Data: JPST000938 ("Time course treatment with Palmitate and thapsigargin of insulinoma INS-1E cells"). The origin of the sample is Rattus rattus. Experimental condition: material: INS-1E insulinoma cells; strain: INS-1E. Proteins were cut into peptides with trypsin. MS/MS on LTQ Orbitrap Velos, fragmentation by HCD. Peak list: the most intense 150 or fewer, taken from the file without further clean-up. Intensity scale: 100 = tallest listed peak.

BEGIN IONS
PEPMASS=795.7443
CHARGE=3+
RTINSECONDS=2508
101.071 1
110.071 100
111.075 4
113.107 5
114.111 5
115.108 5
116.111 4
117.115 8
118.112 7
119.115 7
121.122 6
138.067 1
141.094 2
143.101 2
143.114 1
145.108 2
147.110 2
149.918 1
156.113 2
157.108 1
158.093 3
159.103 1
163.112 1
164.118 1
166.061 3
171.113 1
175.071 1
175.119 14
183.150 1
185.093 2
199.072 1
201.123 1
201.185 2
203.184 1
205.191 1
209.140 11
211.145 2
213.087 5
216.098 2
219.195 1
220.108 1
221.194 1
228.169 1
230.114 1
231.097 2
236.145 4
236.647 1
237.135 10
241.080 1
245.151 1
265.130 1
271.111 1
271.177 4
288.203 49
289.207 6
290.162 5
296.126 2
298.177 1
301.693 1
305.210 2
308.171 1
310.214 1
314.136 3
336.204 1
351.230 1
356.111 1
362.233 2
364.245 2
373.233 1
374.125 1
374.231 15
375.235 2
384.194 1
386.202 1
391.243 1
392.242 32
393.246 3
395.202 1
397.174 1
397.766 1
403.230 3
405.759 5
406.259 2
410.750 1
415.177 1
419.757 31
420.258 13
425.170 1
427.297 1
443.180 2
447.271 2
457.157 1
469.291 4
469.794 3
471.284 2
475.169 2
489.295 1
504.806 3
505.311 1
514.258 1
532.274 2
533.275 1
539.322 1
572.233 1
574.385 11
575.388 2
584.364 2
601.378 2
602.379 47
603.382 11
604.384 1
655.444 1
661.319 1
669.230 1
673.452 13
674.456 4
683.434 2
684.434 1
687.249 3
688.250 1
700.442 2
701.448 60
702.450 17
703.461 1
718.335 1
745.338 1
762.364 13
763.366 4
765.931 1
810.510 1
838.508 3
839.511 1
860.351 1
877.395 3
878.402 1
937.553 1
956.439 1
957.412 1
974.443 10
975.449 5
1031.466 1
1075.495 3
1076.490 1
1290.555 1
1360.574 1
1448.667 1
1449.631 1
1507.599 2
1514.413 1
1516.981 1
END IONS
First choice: (+304.21)-SPLVHVASSQTPDTEEDLR - 99%
Modified residues: an iTRAQ 8-plex tag on the N-terminus | Chemical formula: C94[13C]7H165N28[15N]O37 | Calculated mass: 2384.2126 Da | Bonds covered: 16 of 18 | Measured neutral mass: 2384.211 Da
Fragment annotation:
* 101.07 = Q immonium
* 110.07 = H immonium
* 111.08 = H immonium 13C
* 113.11 = reporter
* 114.11 = reporter
* 115.11 = reporter
* 116.11 = reporter
* 117.12 = reporter
* 118.11 = reporter
* 119.12 = reporter
* 121.12 = reporter
* 157.11 = y1-H2O
* 158.09 = y1-NH3
* 171.11 = VA internal
* 175.07 = SS internal
* 175.12 = y1
* 183.15 = PL-CO internal
* 185.09 = PD-CO internal
* 209.14 = VH-CO internal
* 211.15 = PL internal
* 213.09 = PD internal
* 216.10 = SQ internal
* 230.11 = QT internal
* 231.10 = TE internal
* 237.14 = VH internal
* 271.18 = y2-NH3
* 288.20 = y2
* 289.21 = y2 13C
* 296.13 = TPD-H2O internal
* 305.21 = intact tag
* 308.17 = HVA internal
* 310.21 = PLV internal
* 314.14 = TPD internal
* 336.20 = VHV internal
* 356.11 = EED-H2O internal
* 364.25 = a1
* 374.13 = EED internal
* 386.20 = y3-NH3
* 392.24 = b1
* 393.25 = b1 13C
* 395.20 = HVAS internal
* 403.23 = y3
* 410.75 = b5-H2O²⁺
* 415.18 = TPDT internal
* 419.76 = b5²⁺
* 420.26 = b5²⁺ 13C
* 443.18 = PDTE internal
* 447.27 = PLVH internal
* 469.29 = b6²⁺
* 469.79 = b6²⁺ 13C
* 471.28 = b2-H2O
* 475.17 = DTEE internal
* 489.30 = b2
* 504.81 = b7²⁺
* 505.31 = b7²⁺ 13C
* 514.26 = y4-H2O
* 532.27 = y4
* 533.28 = y4 13C
* 539.32 = b8-H2O²⁺
* 574.39 = a3
* 575.39 = a3 13C
* 584.36 = b3-H2O
* 602.38 = b3
* 603.38 = b3 13C
* 604.38 = b3 13C2
* 661.32 = y5
* 673.45 = a4
* 674.46 = a4 13C
* 683.43 = b4-H2O
* 684.43 = b4-H2O 13C
* 687.25 = PDTEED internal
* 688.25 = PDTEED internal 13C
* 701.45 = b4
* 702.45 = b4 13C
* 703.46 = b4 13C2
* 745.34 = y6-NH3
* 762.36 = y6
* 763.37 = y6 13C
* 810.51 = a5
* 838.51 = b5
* 839.51 = b5 13C
* 860.35 = y7-NH3
* 877.40 = y7
* 878.40 = y7 13C
* 956.44 = y8-H2O
* 957.41 = y8-NH3
* 974.44 = y8
* 975.45 = y8 13C
* 1075.50 = y9
* 1076.49 = y9 13C
* 1360.57 = y12-NH3
* 1448.67 = y13